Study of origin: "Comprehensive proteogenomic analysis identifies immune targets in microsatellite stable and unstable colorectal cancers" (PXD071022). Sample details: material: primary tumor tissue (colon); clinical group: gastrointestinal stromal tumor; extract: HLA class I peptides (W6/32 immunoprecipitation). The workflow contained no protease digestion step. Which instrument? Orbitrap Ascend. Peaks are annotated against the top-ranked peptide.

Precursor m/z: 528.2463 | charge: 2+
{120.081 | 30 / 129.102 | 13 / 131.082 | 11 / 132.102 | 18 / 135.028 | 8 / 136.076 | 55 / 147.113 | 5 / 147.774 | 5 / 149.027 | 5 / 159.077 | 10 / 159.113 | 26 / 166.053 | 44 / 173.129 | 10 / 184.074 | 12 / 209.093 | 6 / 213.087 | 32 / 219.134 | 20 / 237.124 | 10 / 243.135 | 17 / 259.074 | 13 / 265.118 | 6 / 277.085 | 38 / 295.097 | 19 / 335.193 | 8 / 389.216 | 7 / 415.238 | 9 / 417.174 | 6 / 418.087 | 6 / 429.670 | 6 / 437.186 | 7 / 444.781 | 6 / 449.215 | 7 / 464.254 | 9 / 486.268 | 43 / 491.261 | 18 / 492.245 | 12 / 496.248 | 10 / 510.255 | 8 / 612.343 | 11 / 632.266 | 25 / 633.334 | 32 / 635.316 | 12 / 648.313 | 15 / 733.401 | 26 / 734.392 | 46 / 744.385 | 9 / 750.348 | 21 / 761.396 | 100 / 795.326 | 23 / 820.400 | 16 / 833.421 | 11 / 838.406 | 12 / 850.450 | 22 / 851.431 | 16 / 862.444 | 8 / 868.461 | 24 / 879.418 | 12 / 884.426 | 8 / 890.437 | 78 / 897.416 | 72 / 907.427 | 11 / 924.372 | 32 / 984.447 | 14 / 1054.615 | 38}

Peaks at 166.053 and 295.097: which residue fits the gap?
For a gap of 129.044, the match is glutamate (E), with residue mass 129.043.

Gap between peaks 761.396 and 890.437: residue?
A residue mass of 129.043, that of glutamate (E), matches the observed gap of 129.041.

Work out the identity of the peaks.
y1 = 166.053, y2 = 295.097, y5 = 635.316, y6 = 750.348, y7 = 897.416, y7++ = 449.215, y8 = 984.447, b2 = 159.077, b6 = 648.313, b7 = 761.396, b8 = 890.437, y2-H2O = 277.085, y7-CH4SO = 833.421, a2 = 131.082, a7 = 733.401, a8 = 862.444, precursor-CH4SO++ = 496.248, Imm-F = 120.081

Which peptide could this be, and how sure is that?
ASFDRAIEM[Oxidation] (prob. 0.99)